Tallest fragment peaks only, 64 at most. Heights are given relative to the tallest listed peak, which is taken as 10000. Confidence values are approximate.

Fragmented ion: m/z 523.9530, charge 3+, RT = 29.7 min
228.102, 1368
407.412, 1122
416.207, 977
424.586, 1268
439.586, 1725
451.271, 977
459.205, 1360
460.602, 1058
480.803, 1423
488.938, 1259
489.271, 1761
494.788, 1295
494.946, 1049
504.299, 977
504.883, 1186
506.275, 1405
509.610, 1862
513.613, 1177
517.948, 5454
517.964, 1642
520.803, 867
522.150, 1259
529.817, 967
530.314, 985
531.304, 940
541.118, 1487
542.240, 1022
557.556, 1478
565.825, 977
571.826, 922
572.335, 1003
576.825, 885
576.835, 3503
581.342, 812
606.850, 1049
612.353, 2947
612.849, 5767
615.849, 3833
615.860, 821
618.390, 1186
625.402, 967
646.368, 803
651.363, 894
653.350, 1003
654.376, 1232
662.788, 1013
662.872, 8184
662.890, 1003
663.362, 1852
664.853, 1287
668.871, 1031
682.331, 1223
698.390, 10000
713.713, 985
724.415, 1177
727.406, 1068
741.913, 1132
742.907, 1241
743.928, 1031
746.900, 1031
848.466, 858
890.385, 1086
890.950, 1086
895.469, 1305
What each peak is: y9++ at 576.84, y10++ +A at 612.35, y11++ +T at 662.87, y12++ +A at 698.39, y13++ +S at 741.91, b12++ at 653.35, y8-NH3++ at 494.79, b3-H2O+ at 228.10, b8-H2O++ at 416.21, parent-H2O+++ at 517.95
Proposed peptide: SSATAFQRITNKVF (confidence 0.90)
Molecular formula: C70H112N20O21; Calculated monoisotopic mass: 1568.8311 Da; Precursor mass error: +3.9 ppm; Matched intensity: 34%; Backbone bonds with an ion: 6 of 13; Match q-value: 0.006; Protein: Microsomal glutathione S-transferase 1 (Mgst1, Q91VS7); Protein positions: 31-44; Order not shown by the fragments: F6-K12, V13-F14

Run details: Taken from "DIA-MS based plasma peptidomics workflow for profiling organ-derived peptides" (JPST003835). The material is from Mus musculus. Sample conditions: material: liver; extract: endogenous peptide extract. Proteolytic digestion was not part of the sample preparation. The measurements were made on timsTOF HT.